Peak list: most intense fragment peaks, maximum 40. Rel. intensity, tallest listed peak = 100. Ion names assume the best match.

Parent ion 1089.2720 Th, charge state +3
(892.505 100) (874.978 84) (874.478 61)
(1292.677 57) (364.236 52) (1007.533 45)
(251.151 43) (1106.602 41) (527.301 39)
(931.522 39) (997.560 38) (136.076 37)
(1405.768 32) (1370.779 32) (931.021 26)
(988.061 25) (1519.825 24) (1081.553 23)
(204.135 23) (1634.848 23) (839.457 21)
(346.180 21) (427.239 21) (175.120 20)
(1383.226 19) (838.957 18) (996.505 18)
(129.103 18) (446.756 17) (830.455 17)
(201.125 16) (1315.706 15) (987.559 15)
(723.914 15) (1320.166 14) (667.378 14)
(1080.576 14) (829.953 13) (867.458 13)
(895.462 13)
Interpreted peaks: 175.12: y1+ | 892.51: y7+ | 446.76: y7++ | 1007.53: y8+ | 1106.60: y9+ | 1292.68: y10+ | 1405.77: y11+ | 251.15: b2+ | 364.24: b3+ | 527.30: b4+ | 723.91: b12++ | 838.96: b14++ | 874.48: b15++ | 931.02: b16++ | 987.56: b17++ | 829.95: b14-H2O++ | 667.38: int(PVQQLT) | 136.08: immonium Y | 830.46: b14-H2O++ M+1 | 839.46: b14++ M+1 | 874.98: b15++ M+1 | 931.52: b16++ M+1 | 988.06: b17++ M+1
Proposed peptides:
1. LHLYPKEPVQQLTEAILWVDPQEHLIR (99%)
Modifications: none
Intensity explained: 71%
Backbone bonds with an ion: 12 of 26
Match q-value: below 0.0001
Protein match: Outer-membrane lipoprotein carrier protein (DVU_1668, Q72BG8)
Residues: 144-170
Protein's organism: Nitratidesulfovibrio vulgaris
Measured neutral mass: 3264.794 Da
Order not fixed by the main ion series: L1-H2, P5-L12, T13-E14, P21-I26

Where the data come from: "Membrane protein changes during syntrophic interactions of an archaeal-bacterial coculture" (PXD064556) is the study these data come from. Organisms in this study: Nitratidesulfovibrio vulgaris str. Hildenborough and Methanococcus maripaludis S2. The proteins underwent trypsin digestion. How were the spectra acquired? On Orbitrap Exploris 480, using HCD.